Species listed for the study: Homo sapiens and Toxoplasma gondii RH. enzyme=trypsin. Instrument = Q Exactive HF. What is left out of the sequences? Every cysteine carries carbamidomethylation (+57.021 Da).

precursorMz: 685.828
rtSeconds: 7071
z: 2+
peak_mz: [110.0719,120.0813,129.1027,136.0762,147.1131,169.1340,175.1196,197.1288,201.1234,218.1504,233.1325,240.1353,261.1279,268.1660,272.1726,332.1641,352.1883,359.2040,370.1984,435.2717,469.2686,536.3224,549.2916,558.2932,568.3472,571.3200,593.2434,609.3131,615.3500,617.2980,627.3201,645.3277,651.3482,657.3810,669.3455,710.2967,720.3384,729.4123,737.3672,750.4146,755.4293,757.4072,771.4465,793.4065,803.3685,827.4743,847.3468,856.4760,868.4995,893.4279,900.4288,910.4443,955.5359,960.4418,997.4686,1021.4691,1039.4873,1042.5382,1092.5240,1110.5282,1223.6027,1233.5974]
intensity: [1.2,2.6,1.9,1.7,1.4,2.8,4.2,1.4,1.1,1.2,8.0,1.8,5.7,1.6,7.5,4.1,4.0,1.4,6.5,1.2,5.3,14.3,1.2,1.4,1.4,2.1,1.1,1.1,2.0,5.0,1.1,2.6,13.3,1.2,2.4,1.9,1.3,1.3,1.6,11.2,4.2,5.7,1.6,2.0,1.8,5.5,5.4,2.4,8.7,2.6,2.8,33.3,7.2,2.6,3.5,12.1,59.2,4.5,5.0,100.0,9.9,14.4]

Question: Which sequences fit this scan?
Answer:
1. M[Oxidation]LAECVDTFIR [0.99]

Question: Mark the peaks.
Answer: y9 at 1110.5282; y8 at 1039.4873; y7 at 910.4443; y4 at 536.3224; y5 at 651.3482; y8-H2O at 1021.4691; y6 at 750.4146; y10 at 1223.6027; a2 at 233.1325; b2 at 261.1279; y9-H2O at 1092.5240; y1 at 175.1196; b3 at 332.1641; F immonium at 120.0813; y7-NH3 at 893.4279; b3-CH4SO at 268.1660; b2-CH4SO at 197.1288; y3 at 435.2717